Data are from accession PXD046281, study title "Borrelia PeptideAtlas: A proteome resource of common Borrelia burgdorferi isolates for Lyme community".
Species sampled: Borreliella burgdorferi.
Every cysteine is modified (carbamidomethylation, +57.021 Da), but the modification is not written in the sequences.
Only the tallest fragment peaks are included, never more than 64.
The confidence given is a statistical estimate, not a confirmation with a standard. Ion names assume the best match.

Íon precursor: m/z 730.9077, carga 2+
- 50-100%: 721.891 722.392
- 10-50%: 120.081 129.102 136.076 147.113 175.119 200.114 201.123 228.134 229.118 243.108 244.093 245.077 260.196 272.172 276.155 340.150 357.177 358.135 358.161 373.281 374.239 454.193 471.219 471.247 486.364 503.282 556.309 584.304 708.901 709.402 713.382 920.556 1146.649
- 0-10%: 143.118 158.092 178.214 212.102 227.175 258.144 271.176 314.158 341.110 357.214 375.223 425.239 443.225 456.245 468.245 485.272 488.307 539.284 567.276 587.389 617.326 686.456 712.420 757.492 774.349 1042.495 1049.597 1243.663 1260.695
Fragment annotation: nothing assigned
Best hit: not identified
Neutral mass: 1459.801 Da